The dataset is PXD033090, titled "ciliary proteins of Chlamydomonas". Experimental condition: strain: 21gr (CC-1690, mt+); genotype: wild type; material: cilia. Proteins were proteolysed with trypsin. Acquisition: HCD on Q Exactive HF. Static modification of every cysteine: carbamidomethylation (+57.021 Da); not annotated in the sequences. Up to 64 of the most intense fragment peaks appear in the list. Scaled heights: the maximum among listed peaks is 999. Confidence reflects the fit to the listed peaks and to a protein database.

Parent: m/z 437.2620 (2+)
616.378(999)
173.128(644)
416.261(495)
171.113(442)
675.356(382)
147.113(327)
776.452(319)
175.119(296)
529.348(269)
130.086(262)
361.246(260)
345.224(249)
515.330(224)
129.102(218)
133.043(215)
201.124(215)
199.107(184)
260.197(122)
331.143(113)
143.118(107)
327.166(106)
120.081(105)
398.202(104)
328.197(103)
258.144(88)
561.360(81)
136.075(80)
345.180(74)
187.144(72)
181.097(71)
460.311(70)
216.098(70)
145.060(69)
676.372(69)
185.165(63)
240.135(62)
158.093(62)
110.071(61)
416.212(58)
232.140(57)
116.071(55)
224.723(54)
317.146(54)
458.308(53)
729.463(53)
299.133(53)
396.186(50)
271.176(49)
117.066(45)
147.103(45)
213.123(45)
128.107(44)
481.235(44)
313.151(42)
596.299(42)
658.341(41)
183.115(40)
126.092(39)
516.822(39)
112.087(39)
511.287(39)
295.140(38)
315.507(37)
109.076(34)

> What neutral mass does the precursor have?
872.509 Da [(m/z − 1.00728) × 2].

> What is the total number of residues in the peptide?
Residue count: 9.

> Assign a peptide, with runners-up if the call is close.
SGISIAGLR
Conf.: 99%

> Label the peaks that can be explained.
- imm. R-NH3, 112.087
- a(2), 117.066
- b(2), 145.060
- y(1)-NH3, 158.093
- y(1), 175.119
- b(3)-H2O, 240.135
- b(3), 258.144
- y(2)-NH3, 271.176
- b(4)-H2O, 327.166
- y(3)-NH3, 328.197
- b(4), 345.180
- y(3), 345.224
- y(4), 416.261
- b(6)-H2O, 511.287
- y(5), 529.348
- y(6), 616.378
- y(7), 729.463

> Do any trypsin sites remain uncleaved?
No missed sites.

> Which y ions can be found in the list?
y1, y3, y4, y5, y6 and y7.

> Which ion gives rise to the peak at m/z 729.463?
The peak at m/z 729.463 comes from y(7), that is, the last 7 residues (ISIAGLR), charge 1+.

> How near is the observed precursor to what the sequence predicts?
The error is +1.7 ppm, given a calculated m/z of 437.2613.